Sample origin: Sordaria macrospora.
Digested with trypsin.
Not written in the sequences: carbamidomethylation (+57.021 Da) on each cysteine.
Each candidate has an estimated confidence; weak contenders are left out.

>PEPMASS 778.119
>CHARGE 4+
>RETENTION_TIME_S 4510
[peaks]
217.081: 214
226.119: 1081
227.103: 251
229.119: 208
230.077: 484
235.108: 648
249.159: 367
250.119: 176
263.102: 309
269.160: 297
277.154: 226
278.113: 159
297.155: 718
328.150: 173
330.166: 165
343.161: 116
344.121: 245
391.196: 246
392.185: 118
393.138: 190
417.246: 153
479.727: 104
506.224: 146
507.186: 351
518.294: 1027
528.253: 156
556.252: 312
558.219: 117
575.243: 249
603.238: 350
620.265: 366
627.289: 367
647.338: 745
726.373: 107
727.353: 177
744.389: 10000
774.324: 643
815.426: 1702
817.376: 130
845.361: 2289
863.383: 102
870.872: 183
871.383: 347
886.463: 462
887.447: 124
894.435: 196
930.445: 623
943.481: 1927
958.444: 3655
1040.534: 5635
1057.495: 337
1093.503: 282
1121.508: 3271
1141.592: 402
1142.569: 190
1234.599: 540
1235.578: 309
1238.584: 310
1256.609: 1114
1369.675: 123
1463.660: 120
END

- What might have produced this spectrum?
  {"DFVGHAM(+15.99)ALYLNDNYLDTPGAAPETIER": "very high"}

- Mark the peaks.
  744.389	y6
1040.534	y10
958.444	b9
1121.508	b10
845.361	b8
943.481	y9
815.426	y7
1256.609	y12
226.119	internal PGA
518.294	y4
647.338	y5
297.155	internal PGAA
235.108	a2
774.324	b7
930.445	a9
1234.599	b11
230.077	internal ND
886.463	y8
1141.592	y11
249.159	internal LY-CO
627.289	b6
507.186	internal NDNY
556.252	b5
263.102	b2
227.103	internal PE
391.196	internal YLN
344.121	internal NDN
277.154	internal LY
217.081	internal DT
229.119	internal LD
393.138	internal DNY
250.119	internal NY-CO
328.150	internal PET
330.166	internal LDT
278.113	internal NY
528.253	a5
417.246	y3
506.224	internal YLND
1463.660	b13
392.185	internal YLD
343.161	internal LND
726.373	y6-H2O
479.727	b9^2

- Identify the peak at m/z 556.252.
  Peak m/z 556.252 -> b5: the first 5 residues (DFVGH), charge 1+.

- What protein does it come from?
  Rab GDP dissociation inhibitor (SMACR_01701, A0A8S9A132), residues 193 to 220.

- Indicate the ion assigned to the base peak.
  The peak at m/z 744.389 comes from y6, that is, the last 6 residues (PETIER), charge 1+.

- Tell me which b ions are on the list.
  b2, b5, b6, b7, b8, b9, b10, b11 and b13.